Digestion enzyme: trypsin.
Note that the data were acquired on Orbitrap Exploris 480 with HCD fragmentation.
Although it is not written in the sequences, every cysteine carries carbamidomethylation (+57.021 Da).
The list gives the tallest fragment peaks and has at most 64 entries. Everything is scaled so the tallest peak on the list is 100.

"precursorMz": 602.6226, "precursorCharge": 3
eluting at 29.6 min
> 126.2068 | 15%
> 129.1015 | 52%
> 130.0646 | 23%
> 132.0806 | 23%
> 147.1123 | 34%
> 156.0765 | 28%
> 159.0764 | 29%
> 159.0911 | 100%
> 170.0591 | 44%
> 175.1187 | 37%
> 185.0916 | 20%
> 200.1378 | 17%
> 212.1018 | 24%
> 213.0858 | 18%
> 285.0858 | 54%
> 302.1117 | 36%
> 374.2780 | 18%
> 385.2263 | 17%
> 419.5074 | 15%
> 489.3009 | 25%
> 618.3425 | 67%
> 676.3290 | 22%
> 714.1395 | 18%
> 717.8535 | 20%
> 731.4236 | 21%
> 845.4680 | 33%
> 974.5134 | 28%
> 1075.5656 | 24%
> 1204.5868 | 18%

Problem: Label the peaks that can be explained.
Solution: immonium W (159.0911); y5 (618.3425); y1-H2O (129.1015); b2 (302.1117); y1 (147.1123); y7 (845.4680); int(AS) (159.0764); y8 (974.5134); y4 (489.3009); y9 (1075.5656); y6 (731.4236); y10 (1204.5868); y3 (374.2780)

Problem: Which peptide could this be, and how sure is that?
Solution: WDASAAETENIEDVKK, 99%

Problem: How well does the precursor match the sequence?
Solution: Calculation gives m/z 602.6233, hence an error of -1.1 ppm.

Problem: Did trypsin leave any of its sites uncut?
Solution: 1; cleavage was missed after K15.